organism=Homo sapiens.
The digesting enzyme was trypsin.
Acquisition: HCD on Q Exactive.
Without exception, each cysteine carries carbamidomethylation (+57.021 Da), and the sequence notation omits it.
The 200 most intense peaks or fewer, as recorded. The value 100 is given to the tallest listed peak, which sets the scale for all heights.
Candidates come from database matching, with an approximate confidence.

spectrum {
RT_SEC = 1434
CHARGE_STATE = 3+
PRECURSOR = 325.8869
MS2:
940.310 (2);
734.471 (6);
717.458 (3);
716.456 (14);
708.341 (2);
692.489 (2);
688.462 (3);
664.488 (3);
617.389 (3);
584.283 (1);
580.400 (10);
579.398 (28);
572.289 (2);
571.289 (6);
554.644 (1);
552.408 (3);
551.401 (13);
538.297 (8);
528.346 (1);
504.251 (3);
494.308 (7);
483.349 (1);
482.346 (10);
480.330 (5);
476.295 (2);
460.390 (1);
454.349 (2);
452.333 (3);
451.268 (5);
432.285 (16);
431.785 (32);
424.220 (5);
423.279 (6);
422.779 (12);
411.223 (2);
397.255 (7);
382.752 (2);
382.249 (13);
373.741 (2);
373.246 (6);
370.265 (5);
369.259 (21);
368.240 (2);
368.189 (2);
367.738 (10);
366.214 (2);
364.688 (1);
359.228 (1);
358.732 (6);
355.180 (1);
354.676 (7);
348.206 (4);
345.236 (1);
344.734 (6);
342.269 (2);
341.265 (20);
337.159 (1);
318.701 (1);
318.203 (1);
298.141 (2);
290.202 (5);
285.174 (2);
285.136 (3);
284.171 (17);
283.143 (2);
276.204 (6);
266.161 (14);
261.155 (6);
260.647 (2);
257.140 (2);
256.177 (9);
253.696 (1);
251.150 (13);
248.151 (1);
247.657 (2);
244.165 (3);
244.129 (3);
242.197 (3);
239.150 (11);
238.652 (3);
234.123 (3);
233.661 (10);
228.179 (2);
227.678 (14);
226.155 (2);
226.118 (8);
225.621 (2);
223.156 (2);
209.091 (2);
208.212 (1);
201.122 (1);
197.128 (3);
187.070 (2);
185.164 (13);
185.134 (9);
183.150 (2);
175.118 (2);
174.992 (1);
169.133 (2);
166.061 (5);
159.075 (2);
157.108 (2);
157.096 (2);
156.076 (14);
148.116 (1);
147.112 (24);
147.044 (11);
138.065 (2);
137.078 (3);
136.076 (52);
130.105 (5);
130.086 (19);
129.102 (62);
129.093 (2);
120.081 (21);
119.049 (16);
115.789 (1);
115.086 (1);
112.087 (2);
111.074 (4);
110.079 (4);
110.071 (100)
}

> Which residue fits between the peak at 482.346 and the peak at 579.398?
Gap of 97.052 observed, consistent with residue mass 97.053 for proline (P).

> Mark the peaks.
* 147.112 = y(1)
* 284.171 = y(2)
* 397.255 = y(3)
* 494.308 = y(4)
* 247.657 = y(4)++
* 382.249 = y(6)++
* 431.785 = y(7)++
* 369.259 = b(3)
* 185.134 = b(3)++
* 482.346 = b(4)
* 579.398 = b(5)
* 290.202 = b(5)++
* 129.102 = y(1)-H2O
* 130.086 = y(1)-NH3
* 266.161 = y(2)-H2O
* 476.295 = y(4)-H2O
* 373.741 = y(6)-NH3++
* 185.164 = a(2)
* 341.265 = a(3)
* 454.349 = a(4)
* 551.401 = a(5)
* 223.156 = int(LH-CO)
* 228.179 = int(VR-CO)
* 251.150 = int(LH)
* 256.177 = int(VR)
* 480.330 = int(RIPL)
* 110.071 = imm(H)
* 112.087 = imm(R-NH3)
* 111.074 = imm(H) M+1
* 130.105 = y(1)-H2O M+1
* 148.116 = y(1) M+1
* 285.174 = y(2) M+1
* 342.269 = a(3) M+1
* 370.265 = b(3) M+1
* 382.752 = y(6)++ M+1
* 432.285 = y(7)++ M+1
* 483.349 = b(4) M+1
* 552.408 = a(5) M+1
* 580.400 = b(5) M+1

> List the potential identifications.
LVRIPLHK
Reliability: confident, 99%
Other possibilities: n/a

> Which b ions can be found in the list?
b3, b4 and b5.

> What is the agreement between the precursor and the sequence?
Compared with the calculated m/z (325.8869), the error amounts to -0.1 ppm.

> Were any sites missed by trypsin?
The peptide has 1, after R3.